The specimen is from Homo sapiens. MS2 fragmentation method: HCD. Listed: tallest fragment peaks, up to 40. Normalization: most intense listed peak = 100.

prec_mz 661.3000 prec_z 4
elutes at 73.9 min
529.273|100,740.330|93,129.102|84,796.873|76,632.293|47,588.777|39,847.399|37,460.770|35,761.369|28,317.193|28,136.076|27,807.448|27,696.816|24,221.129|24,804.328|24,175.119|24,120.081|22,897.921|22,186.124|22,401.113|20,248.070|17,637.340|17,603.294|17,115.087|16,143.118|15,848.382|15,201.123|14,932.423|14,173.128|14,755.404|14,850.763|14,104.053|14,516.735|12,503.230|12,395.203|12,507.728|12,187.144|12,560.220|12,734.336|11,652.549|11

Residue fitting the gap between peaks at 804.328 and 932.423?
Gap: 128.095 | Match: lysine (K) | Residue mass: 128.095

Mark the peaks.
m/z 175.119: y1 +R
m/z 317.193: y3 +AA
m/z 529.273: y5 +PD
m/z 804.328: y7 +C[+57.0215]D
m/z 932.423: y8 +K
m/z 588.777: y10²⁺ +PF
m/z 632.293: y11²⁺ +S
m/z 696.816: y12²⁺ +E
m/z 740.330: y13²⁺ +S
m/z 796.873: y14²⁺ +L
m/z 847.399: y15²⁺ +T
m/z 897.921: y16²⁺ +T
m/z 186.124: b2 +GK
m/z 603.294: b6
m/z 734.336: b7 +M
m/z 848.382: b8 +N
m/z 516.735: b10-H2O²⁺
m/z 173.128: internal IS-CO
m/z 201.123: internal IS
m/z 248.070: internal SC[+57.0215]
m/z 104.053: imm. M
m/z 120.081: imm. F

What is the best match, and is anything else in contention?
{"GKGISC[+57.0215]MNTTLSESPFKC[+57.0215]DPDAAR": "good"}

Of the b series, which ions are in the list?
b2, b6, b7 and b8.

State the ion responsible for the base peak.
The identity of the m/z 529.273 peak is y5: the last 5 residues (PDAAR), charge 1+.

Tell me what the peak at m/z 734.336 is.
For m/z 734.336, the assignment is b7: the first 7 residues (GKGISCM), charge 1+.

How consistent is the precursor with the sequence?
Theoretical m/z 661.3056; mass error -8.5 ppm.